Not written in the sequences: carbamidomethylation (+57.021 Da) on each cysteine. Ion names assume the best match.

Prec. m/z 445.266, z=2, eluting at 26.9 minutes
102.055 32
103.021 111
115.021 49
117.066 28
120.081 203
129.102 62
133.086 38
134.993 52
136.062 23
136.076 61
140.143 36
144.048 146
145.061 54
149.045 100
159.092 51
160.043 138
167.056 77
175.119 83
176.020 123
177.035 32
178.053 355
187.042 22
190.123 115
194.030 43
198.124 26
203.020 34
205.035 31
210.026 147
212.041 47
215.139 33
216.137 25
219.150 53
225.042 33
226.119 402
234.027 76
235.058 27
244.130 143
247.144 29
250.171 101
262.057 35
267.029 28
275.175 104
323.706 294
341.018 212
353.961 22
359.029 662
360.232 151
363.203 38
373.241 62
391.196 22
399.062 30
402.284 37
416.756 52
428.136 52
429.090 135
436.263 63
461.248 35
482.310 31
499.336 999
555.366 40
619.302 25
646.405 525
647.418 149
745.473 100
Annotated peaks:
mz,ion
117.066,a2
120.081,imm F
145.061,b2
175.119,y1
216.137,a3
219.150,int(VF-CO)
226.119,b3-H2O
244.130,b3
247.144,int(VF)
250.171,y4++
323.706,y5++
363.203,a4
373.241,y6++
391.196,b4
402.284,y3
416.756,y7++
436.263,prec-H2O++
482.310,y4-NH3
499.336,y4
646.405,y5
745.473,y6
Sequence: GSVFPKVR
Match probability: 99%
Mods: none | Matched intensity: 47% | Cleavages seen: 6 of 7 | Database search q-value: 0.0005 | Protein match: Mucin-13 (MUC13, Q9H3R2) | Precursor neutral mass: 888.517 Da

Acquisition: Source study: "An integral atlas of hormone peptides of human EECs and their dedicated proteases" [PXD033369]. Sample organism: Homo sapiens. The sample: genotype: PCSK1 and PCSK2 double knockout. Proteolysis: trypsin. Data acquired on Orbitrap Exploris 480.